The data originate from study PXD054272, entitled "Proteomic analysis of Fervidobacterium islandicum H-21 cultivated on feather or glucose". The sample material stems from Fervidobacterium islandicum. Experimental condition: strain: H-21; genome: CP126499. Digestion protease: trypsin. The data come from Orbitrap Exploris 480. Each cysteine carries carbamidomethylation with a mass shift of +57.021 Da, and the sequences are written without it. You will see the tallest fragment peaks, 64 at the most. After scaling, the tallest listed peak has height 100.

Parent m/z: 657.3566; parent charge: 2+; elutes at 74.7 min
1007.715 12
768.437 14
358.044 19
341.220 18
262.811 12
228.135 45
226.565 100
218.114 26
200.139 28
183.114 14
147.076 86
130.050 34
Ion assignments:
147.076,y1+
228.135,b2+
130.050,y1-NH3+
200.139,a2+
218.114,y2+
341.220,b3+
768.437,b7+
Proposed sequence: NLILENANITAQ, probable
Chemical formula: C56H96N16O20; Mass error: -0.0 ppm; Bond coverage: 5 of 11; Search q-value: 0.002; Protein: GLUG domain-containing protein (NA23_10010, A0AAI8GDW1); Species: Fervidobacterium islandicum; Measured neutral mass: 1312.699 Da; Specificity: one end was not made by the enzyme; Stretches of unproven order: N1-L2, L4-A7, N8-T10